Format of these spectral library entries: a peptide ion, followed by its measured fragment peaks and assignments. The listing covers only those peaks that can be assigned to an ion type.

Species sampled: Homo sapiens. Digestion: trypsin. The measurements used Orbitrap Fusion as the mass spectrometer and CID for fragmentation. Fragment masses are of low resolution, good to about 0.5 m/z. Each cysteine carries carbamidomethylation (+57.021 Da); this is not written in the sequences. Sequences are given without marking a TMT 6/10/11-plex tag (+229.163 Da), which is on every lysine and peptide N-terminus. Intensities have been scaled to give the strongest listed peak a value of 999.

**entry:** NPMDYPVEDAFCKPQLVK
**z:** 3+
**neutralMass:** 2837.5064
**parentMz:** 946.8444
344.3,186 [b1];
376.3,288 [y1];
475.3,62 [y2];
588.4,43 [y3];
687.4,680 [b4];
688.4,227 [b4 isotope];
775.2,738 [y9++];
813.6,406 [y5];
814.5,154 [y5 isotope];
832.7,106 [y10++];
850.4,185 [b5];
851.4,51 [b5 isotope];
929.6,42 [b6-H2O];
995.3,444 [y13++];
1013.7,373 [b13++];
1076.8,999 [y14++];
1134.2,64 [y15++];
1170.9,70 [y6];
1175.5,46 [b8];
1182.9,88 [b16++];
1232.4,151 [b17++];
1248.4,571 [y17++];
1290.6,206 [b9];
1291.6,96 [b9 isotope];
1548.9,39 [y9]
Conf.: 0.99